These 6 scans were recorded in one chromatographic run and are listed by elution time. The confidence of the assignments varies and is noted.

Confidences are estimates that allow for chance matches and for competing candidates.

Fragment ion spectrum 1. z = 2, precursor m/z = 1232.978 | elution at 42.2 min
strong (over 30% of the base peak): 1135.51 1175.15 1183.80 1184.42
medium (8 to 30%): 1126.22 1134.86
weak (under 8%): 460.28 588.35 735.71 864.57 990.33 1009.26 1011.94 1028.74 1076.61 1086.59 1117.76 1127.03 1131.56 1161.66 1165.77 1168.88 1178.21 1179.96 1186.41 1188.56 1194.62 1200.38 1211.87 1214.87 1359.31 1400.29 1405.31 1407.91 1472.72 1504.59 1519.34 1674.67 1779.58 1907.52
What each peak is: 1184.42 (parent-H3PO4^2), 1135.51 (a10), 1134.86 (y20-H3PO4^2), 1472.72 (y13), 864.57 (y7), 1779.58 (b16-H3PO4), 460.28 (y4), 1674.67 (y15), 588.35 (y5)
Top hit: VIS[+79.9663]DS[+79.9663]ESDIGGS[+79.9663]DVEFKPDTK - 0.45 / VIS[+79.9663]DS[+79.9663]ES[+79.9663]DIGGSDVEFKPDTK - 0.25 / VIS[+79.9663]DSES[+79.9663]DIGGS[+79.9663]DVEFKPDTK - 0.10 / VISDS[+79.9663]ES[+79.9663]DIGGS[+79.9663]DVEFKPDTK - 0.05
Positional isomers that this scan does not fully resolve.

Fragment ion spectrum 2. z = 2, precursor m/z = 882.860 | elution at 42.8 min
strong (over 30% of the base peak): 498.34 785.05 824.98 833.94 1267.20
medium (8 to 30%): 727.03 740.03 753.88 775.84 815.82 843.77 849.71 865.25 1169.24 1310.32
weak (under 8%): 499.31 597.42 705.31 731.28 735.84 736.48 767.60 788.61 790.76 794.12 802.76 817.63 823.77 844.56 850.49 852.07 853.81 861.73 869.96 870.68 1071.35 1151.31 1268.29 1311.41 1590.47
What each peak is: 833.94 (parent-H3PO4^2), 498.34 (y4), 1267.20 (b11), 1310.32 (y11), 740.03 (y13-H3PO4^2), 1169.24 (b11-H3PO4), 1268.29 (b11 iso1), 499.31 (y4 iso1), 705.31 (y12^2), 788.61 (y13^2), 1151.31 (b10-NH3), 1590.47 (b14), 597.42 (y5)
Top hit: TSS[+79.9663]VGGHS[+79.9663]S[+79.9663]QVPLLR - 0.75 / TS[+79.9663]SVGGHS[+79.9663]S[+79.9663]QVPLLR - 0.05 / T[+79.9663]SSVGGHS[+79.9663]S[+79.9663]QVPLLR - 0.05
Positional isomers that this scan does not fully resolve.

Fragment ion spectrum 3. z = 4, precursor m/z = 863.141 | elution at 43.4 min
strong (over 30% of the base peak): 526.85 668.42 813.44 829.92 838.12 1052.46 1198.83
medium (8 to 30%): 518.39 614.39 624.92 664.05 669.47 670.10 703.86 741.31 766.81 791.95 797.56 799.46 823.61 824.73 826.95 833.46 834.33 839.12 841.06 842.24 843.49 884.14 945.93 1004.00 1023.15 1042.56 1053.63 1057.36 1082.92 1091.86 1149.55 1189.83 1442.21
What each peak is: 526.85 (y10^2), 1052.46 (y10), 838.12 (parent-H3PO4^4), 1198.83 (b22^2), 668.42 (y13^2), 823.61 (y16^2), 1057.36 (b19^2 or b10-H2O), 1091.86 (b20-H2O^2), 1149.55 (b21^2), 614.39 (y6), 624.92 (y12^2), 1053.63 (y10 iso1), 1004.00 (y19^2)
Top hit: AQSTNQTQTDSLS[+79.9663]PS[+79.9663]PNPVSPVPLNNPTSGPR via the M+1 peak - 0.30 / AQS[+79.9663]TNQTQTDSLSPS[+79.9663]PNPVSPVPLNNPTSGPR via the M+1 peak - 0.15 / AQSTNQTQTDS[+79.9663]LSPS[+79.9663]PNPVSPVPLNNPTSGPR via the M+1 peak - 0.10 / AQST[+79.9663]NQTQTDSLSPS[+79.9663]PNPVSPVPLNNPTSGPR via the M+1 peak - 0.05
Positional isomers that this scan does not fully resolve.

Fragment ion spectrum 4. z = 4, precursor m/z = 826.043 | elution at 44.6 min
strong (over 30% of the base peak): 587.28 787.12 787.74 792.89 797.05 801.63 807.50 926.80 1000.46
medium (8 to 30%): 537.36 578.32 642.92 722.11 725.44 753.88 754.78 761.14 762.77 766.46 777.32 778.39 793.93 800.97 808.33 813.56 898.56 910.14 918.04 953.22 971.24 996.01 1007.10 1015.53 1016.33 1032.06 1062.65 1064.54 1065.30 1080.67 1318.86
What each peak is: 801.63 (parent-H3PO4^4), 587.28 (y12^2), 1000.46 (b17^2), 926.80 (b16^2), 1064.54 (b19-H3PO4^2), 753.88 (y15^2), 725.44 (y14^2), 898.56 (b15^2), 1318.86 (b24^2), 722.11 (y7), 537.36 (y5)
Top hit: NYAGEEEEEGS[+79.9663]GS[+79.9663]S[+79.9663]EGFEPPAADGQFSGAR - 0.35 / NY[+79.9663]AGEEEEEGS[+79.9663]GS[+79.9663]SEGFEPPAADGQFSGAR - 0.10 / NY[+79.9663]AGEEEEEGS[+79.9663]GSS[+79.9663]EGFEPPAADGQFSGAR - 0.05 / NY[+79.9663]AGEEEEEGSGS[+79.9663]S[+79.9663]EGFEPPAADGQFSGAR - 0.05
Positional isomers that this scan does not fully resolve.

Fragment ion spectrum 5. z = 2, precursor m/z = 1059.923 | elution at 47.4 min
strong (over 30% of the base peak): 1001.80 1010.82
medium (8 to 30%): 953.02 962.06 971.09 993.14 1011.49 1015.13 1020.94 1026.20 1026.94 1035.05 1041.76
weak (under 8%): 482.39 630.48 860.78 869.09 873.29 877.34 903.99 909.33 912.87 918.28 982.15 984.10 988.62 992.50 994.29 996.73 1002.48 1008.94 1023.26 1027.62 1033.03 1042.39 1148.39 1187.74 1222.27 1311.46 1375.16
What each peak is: 1010.82 (parent-H3PO4^2), 873.29 (b8-H3PO4), 1148.39 (y10), 1311.46 (b12-H3PO4), 877.34 (y7)
Top hit: WPFSGKTS[+79.9663]PSSS[+79.9663]PASLS[+79.9663]R - 0.30 / WPFS[+79.9663]GKTSPSSS[+79.9663]PASLS[+79.9663]R - 0.05
Positional isomers that this scan does not fully resolve.

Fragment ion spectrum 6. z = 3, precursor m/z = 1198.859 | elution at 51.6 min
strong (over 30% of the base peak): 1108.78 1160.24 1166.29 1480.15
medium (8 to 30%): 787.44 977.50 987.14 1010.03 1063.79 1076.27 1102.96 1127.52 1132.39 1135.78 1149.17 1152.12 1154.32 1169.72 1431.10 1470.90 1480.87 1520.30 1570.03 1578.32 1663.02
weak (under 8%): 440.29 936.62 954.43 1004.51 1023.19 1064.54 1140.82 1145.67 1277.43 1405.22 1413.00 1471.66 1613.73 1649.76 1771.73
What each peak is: 1166.29 (parent-H3PO4^3), 1108.78 (y29^3), 1480.15 (y26^2), 1132.39 (y30^3), 1152.12 (y20^2), 1431.10 (y26-H3PO4^2), 787.44 (y7), 1154.32 (y10), 987.14 (y26^3), 1663.02 (y29^2), 1578.32 (y13 or b28^2), 1470.90 (y26-H2O^2), 440.29 (y4), 1771.73 (b17-H2O)
Top hit: AQAPTS[+79.9663]PPC[+57.0215]NSTPSSLLLNC[+57.0215]S[+79.9663]PSLS[+79.9663]PLHPAPR - 0.30 / AQAPTS[+79.9663]PPC[+57.0215]NSTPSS[+79.9663]LLLNC[+57.0215]SPSLS[+79.9663]PLHPAPR - 0.10 / AQAPTS[+79.9663]PPC[+57.0215]NSTPS[+79.9663]SLLLNC[+57.0215]SPSLS[+79.9663]PLHPAPR - 0.10 / AQAPTS[+79.9663]PPC[+57.0215]NSTPSSLLLNC[+57.0215]SPS[+79.9663]LS[+79.9663]PLHPAPR - 0.05
Positional isomers that this scan does not fully resolve.

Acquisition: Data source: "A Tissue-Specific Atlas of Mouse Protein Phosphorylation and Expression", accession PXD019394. Sample from Mus musculus. Conditions of this sample: run type: fraction series; material: testis; extract: phosphopeptides, SCX-IMAC enrichment; fraction: 2. Peptides were generated by digestion with trypsin. MS/MS on LTQ Orbitrap, fragmentation by CID. Low-resolution MS/MS; allow 0.5 m/z on fragment masses.